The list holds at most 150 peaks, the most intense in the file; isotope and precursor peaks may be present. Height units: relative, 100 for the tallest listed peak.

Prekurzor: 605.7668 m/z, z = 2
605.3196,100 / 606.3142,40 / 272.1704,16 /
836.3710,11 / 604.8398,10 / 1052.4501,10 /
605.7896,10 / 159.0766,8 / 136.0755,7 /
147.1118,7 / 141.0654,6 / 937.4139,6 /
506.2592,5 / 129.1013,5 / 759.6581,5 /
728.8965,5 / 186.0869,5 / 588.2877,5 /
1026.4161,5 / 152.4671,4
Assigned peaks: y1-18 129.1013, b2-18 141.0654, y1 147.1118, b2 159.0766, y4 506.2592, y7 836.3710, y8 937.4139, y9 1052.4501
ID: GTDTSDQVMEK (0.99)
Elemental formula: C47H79N13O22S
Explained intensity: 22%
Bonds covered: 5 of 10
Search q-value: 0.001
Taxon: Caenorhabditis elegans
Precursor neutral mass: 1209.519 Da
Order not shown by the fragments: G1-T2, S5-Q7, V8-E10

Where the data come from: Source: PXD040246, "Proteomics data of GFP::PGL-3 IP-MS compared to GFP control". The origin of the sample is Caenorhabditis elegans. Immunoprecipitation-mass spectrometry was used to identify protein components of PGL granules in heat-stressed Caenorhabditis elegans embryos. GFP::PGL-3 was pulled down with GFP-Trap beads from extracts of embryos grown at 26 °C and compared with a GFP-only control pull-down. Peptides were generated by digestion with trypsin. Data were collected with HCD fragmentation on Orbitrap Exploris 480.